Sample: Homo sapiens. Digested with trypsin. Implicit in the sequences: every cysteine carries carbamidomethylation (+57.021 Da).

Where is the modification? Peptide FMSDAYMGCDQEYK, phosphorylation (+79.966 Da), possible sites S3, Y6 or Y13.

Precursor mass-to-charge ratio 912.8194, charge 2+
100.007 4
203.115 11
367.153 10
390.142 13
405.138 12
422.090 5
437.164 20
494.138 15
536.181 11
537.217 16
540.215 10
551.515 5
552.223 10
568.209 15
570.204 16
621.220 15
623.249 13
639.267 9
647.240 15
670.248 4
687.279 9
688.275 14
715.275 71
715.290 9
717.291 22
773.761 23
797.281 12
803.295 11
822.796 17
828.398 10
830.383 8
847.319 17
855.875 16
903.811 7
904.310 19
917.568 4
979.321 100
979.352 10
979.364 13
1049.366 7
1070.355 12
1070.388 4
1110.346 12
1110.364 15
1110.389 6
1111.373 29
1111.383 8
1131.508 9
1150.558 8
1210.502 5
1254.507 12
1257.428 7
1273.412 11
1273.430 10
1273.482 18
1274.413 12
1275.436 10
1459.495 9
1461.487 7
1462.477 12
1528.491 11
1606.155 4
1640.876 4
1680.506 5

The ion evidence from y4 at 647.240, b6 at 715.275 and y7 at 979.321 matches a modified Y13 and not a modification on Y6. The modification must be on Y13, not on S3, to fit y4 at 647.240, b6 at 715.275 and y7 at 979.321. Y13 bears the modification, and the peptide is FMSDAYMGCDQEY(ph)K.

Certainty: secure
Fragment annotation: 390.142 (y2), 647.240 (y4), 979.321 (y7), 1110.364 (y8), 1273.430 (y9), 1459.495 (y11), 773.761 (y12^2), 552.223 (b5), 715.275 (b6), 1528.491 (y12-18), 687.279 (a6), 903.811 (parent-18^2), 904.310 (parent-17^2), 437.164 (internal-SDAY)